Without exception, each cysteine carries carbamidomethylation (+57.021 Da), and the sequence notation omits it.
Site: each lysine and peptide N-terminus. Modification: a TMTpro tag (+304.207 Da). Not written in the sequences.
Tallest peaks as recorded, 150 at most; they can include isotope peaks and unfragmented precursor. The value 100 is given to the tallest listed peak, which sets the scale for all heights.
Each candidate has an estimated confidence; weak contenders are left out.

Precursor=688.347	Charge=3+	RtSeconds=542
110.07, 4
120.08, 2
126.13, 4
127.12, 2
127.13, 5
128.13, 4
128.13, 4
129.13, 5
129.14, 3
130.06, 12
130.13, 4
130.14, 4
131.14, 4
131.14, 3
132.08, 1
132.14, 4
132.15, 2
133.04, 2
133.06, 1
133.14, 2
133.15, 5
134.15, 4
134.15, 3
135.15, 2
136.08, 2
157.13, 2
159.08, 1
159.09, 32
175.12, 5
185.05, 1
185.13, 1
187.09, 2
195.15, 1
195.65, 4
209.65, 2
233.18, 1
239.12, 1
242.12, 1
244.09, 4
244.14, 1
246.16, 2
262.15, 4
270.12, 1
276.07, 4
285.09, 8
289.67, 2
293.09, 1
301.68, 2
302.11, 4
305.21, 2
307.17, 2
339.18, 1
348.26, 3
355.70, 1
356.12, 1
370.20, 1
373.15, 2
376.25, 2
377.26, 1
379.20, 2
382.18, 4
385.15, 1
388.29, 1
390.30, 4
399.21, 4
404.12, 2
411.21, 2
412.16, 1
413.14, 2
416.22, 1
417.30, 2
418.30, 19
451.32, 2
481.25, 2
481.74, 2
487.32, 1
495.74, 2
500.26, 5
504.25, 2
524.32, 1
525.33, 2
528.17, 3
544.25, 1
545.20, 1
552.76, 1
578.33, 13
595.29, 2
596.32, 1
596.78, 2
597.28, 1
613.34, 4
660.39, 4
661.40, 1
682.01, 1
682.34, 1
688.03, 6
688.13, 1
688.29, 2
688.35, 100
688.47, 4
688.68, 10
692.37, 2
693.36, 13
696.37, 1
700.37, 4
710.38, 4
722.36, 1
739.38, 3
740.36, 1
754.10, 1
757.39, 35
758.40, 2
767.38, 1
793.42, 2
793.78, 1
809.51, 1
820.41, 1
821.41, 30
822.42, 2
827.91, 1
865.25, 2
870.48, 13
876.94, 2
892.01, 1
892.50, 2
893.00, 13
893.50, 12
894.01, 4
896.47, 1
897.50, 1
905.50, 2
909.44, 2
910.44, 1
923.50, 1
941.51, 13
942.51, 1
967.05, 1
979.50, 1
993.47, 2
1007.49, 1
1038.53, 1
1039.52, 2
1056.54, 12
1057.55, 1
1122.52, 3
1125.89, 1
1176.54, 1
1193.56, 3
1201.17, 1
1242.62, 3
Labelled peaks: {"688.35": "parent+++", "757.39": "y7", "159.09": "imm. W", "821.41": "b4", "418.30": "b1", "870.48": "y8", "693.36": "b3", "941.51": "y9", "578.33": "b2", "1056.54": "y10", "688.68": "parent+++ 13C", "133.15": "reporter ion", "500.26": "y4", "129.13": "reporter ion", "175.12": "y1", "127.13": "reporter ion", "399.21": "y3", "130.13": "reporter ion", "132.14": "reporter ion", "134.15": "reporter ion", "613.34": "y5", "128.13": "reporter ion", "276.07": "CD internal", "244.09": "DQ internal", "262.15": "y2", "302.11": "WD internal", "390.30": "a1", "130.14": "reporter ion", "128.13": "reporter ion", "131.14": "reporter ion", "700.37": "y6", "126.13": "reporter ion", "110.07": "imm. H", "382.18": "y3-NH3", "134.15": "reporter ion", "131.14": "reporter ion", "1193.56": "b7", "129.14": "reporter ion", "1122.52": "b6", "1242.62": "y11", "739.38": "y7-H2O", "133.04": "imm. C(cam)", "305.21": "intact tag", "132.15": "reporter ion", "793.42": "a4", "135.15": "reporter ion", "127.12": "reporter ion", "404.12": "CDQ internal", "1039.52": "y10-NH3", "157.13": "AL-CO internal", "133.14": "reporter ion", "822.42": "b4 13C", "307.17": "y5++", "373.15": "WDA internal", "379.20": "y7++", "758.40": "y7 13C", "239.12": "TH internal", "979.50": "a5", "740.36": "y7-NH3", "942.51": "y9 13C", "244.14": "y2-H2O", "1007.49": "b5", "1038.53": "y10-H2O", "370.20": "y7-H2O++", "185.13": "AL internal", "1057.55": "y10 13C", "923.50": "y9-H2O", "545.20": "DQWD internal"}
Sequence: ICDQWDALGSLTHSR
Assignment confidence: 99%
PTMs: only the fixed ones
Chemical formula: C82[13C]7H140N24[15N]2O28S
Organism: Homo sapiens
Order not shown by the fragments: none

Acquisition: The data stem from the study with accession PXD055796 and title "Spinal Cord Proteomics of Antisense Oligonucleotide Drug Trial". This sample is of Homo sapiens origin. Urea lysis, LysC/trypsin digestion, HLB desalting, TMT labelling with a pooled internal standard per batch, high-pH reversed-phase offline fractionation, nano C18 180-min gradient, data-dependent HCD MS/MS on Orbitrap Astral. Experimental condition: run type: fraction series; material: spinal cord tissue; extract: high-pH reversed-phase peptide fraction; fraction: 87. Enzyme used for proteolysis: trypsin. For these measurements the instrument was Orbitrap Astral and fragmentation was done by HCD.